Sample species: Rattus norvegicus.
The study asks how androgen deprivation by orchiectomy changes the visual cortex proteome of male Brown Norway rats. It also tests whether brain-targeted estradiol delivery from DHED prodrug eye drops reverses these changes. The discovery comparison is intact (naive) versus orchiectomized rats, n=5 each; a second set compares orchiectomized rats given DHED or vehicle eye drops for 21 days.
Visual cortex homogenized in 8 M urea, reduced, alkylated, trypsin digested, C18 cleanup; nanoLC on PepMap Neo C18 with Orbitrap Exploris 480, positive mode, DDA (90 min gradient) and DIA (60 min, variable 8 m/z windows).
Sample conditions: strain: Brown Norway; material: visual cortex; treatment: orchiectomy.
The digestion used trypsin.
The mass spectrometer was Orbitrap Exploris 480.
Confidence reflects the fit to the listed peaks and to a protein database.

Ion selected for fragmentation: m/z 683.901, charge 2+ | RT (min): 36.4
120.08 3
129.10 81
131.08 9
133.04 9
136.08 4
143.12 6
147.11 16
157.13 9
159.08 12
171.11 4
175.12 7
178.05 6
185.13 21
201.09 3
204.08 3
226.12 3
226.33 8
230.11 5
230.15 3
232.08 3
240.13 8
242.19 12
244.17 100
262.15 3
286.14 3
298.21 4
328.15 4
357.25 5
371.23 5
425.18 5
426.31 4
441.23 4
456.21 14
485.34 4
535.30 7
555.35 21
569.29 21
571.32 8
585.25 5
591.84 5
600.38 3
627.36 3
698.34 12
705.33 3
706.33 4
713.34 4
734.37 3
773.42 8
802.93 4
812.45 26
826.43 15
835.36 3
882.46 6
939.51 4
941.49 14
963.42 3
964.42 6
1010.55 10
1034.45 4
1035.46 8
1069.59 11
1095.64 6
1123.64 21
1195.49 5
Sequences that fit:
#1 LAIKEPDDKIPK - 0.99
Formula: C62H107N15O19 | Calculated mass: 1365.7868 Da | Share of listed intensity explained: 67% | Protein: ATP-dependent 6-phosphofructokinase, platelet type (Pfkp, P47860) | Protein's organism: Rattus norvegicus
Fragment annotation: 129.10 y1-H2O, 147.11 y1, 157.13 a2, 185.13 b2, 242.19 int IK, 244.17 y2, 298.21 b3, 357.25 y3, 371.23 int IKE, 426.31 b4, 456.21 int PDDK, 485.34 y4, 535.30 y9²⁺, 555.35 b5, 569.29 int PDDKI, 591.84 y10²⁺, 600.38 y5, 627.36 y11²⁺, 812.45 y7, 882.46 b8, 941.49 y8, 1010.55 b9, 1069.59 y9, 1095.64 a10, 1123.64 b10